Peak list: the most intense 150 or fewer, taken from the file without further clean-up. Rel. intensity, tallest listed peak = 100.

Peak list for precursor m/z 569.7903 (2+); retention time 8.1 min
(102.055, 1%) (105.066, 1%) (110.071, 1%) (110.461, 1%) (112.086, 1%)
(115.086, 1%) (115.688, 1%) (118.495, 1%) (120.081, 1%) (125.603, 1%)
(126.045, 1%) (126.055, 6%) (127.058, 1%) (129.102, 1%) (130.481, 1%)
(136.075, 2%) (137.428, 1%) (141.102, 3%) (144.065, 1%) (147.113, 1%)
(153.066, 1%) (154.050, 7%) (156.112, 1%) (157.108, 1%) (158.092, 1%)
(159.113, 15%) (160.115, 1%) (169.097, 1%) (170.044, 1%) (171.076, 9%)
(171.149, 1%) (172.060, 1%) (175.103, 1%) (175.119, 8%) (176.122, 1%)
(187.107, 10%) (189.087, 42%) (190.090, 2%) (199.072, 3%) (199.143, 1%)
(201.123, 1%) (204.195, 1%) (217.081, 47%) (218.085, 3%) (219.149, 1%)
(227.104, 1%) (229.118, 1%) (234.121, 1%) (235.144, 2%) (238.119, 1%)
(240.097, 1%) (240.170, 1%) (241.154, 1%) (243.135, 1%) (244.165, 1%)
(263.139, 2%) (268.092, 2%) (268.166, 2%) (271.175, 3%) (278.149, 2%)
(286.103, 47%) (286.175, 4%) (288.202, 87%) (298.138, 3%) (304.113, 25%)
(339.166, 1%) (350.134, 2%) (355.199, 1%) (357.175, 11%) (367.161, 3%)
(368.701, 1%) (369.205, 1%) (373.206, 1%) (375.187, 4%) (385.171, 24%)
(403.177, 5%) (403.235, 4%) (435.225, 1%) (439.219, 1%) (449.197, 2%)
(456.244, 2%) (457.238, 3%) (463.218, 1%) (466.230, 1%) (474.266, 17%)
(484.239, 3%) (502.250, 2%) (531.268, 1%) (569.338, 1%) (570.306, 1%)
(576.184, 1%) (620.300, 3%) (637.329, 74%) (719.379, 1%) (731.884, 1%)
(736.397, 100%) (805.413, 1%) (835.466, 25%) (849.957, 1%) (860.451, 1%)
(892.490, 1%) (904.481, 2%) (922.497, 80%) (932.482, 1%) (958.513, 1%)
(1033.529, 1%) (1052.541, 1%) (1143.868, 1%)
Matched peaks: [(175.119, "y(1) +R"), (288.202, "y(2) +I"), (474.266, "y(4) +AD"), (637.329, "y(5) +Y"), (736.397, "y(6) +V"), (368.701, "y(6)++"), (835.466, "y(7) +V"), (922.497, "y(8) +S"), (217.081, "b(2) +SE"), (304.113, "b(3) +S"), (403.177, "b(4) +V"), (502.250, "b(5) +V"), (157.108, "y(1)-H2O"), (158.092, "y(1)-NH3"), (271.175, "y(2)-NH3"), (457.238, "y(4)-NH3"), (620.300, "y(5)-NH3"), (904.481, "y(8)-H2O"), (1033.529, "y(9)-H2O"), (199.072, "b(2)-H2O"), (286.103, "b(3)-H2O"), (385.171, "b(4)-H2O"), (484.239, "b(5)-H2O"), (189.087, "a(2)"), (375.187, "a(4)"), (159.113, "internal-SV-CO"), (169.097, "internal-SV-H2O"), (171.149, "internal-VV-CO"), (187.107, "internal-SV"), (199.143, "internal-VV"), (201.123, "internal-DI-CO"), (229.118, "internal-DI"), (235.144, "internal-VY-CO"), (263.139, "internal-VY"), (268.166, "internal-SVV-H2O"), (286.175, "internal-SVV"), (350.134, "internal-YAD"), (463.218, "internal-YADI"), (102.055, "imm E"), (112.086, "imm R-NH3"), (136.075, "imm Y"), (160.115, "internal-SV-CO iso1"), (176.122, "y(1) iso1"), (190.090, "a(2) iso1"), (218.085, "b(2) iso1")]
Suggested sequence: SESVVYADIR (prob. 99%)
Modifications: none
Elemental formula: C49H79N13O18
Share of listed intensity explained: 88%

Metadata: Enzyme used for proteolysis: trypsin. Note that the instrument was Orbitrap Fusion Lumos.